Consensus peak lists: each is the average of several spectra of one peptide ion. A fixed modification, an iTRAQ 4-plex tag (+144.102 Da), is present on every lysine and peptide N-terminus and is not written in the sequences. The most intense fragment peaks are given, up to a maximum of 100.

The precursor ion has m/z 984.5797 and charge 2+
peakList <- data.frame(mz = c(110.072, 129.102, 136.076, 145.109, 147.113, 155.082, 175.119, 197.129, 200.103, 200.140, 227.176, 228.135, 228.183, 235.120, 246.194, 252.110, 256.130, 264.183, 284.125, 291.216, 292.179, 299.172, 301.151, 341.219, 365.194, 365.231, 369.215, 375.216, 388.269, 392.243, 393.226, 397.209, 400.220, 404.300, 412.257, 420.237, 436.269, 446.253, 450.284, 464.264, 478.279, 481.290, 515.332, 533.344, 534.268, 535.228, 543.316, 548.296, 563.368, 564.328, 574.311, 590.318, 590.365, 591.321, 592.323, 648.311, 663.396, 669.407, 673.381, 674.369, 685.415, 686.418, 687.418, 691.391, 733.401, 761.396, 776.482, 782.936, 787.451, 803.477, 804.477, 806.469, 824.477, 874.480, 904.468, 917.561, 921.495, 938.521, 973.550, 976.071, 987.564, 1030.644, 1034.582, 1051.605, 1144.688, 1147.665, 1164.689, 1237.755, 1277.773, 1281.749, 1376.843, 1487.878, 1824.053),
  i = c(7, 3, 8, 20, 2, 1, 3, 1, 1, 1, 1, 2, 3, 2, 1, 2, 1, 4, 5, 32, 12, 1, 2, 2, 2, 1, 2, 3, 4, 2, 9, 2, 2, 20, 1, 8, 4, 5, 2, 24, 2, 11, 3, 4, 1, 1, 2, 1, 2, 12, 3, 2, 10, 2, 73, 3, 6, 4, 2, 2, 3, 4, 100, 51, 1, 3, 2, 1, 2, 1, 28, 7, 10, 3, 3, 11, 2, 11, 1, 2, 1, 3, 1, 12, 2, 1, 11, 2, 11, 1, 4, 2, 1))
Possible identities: {"FTAQVIILNHPGEIK": 0.99}
Mods: only the fixed ones
Calculated mass: 1967.1448 Da
Backbone bonds with an ion: 14 of 14
Order not fixed by the main ion series: none
Fragment ions: 110.072: H immonium | 145.109: intact tag | 155.082: internal PG | 200.103: internal AQ | 200.140: internal QV-CO | 227.176: internal II | 228.135: internal QV | 235.120: internal HP | 252.110: internal NH | 264.183: a1 | 284.125: internal PGE | 291.216: y1 | 292.179: b1 | 299.172: internal AQV | 301.151: internal TAQ | 341.219: internal QVI | 365.194: internal LNH | 365.231: a2 | 375.216: b2-H2O | 393.226: b2 | 397.209: internal PGEI | 400.220: internal TAQV | 404.300: y2 | 412.257: internal AQVI | 436.269: a3 | 446.253: b3-H2O | 464.264: b3 | 478.279: internal ILNH | 515.332: y3-H2O | 533.344: y3 | 564.328: a4 | 574.311: b4-H2O | 590.365: y4 | 592.323: b4 | 663.396: a5 | 669.407: y5-H2O | 673.381: b5-H2O | 674.369: b5-NH3 | 687.418: y5 | 691.391: b5 | 776.482: a6 | 782.936: b13 2+ | 787.451: b6-NH3 | 804.477: b6 | 806.469: y6-H2O | 824.477: y6 | 917.561: b7 | 921.495: y7-NH3 | 938.521: y7 | 976.071: parent-NH3 2+ | 1030.644: b8 | 1034.582: y8-NH3 | 1051.605: y8 | 1144.688: b9 | 1147.665: y9-NH3 | 1164.689: y9 | 1277.773: y10 | 1281.749: b10 | 1376.843: y11 | 1487.878: y12-NH3

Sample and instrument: The biological material was derived from Plasmodium falciparum. Fragmented by HCD.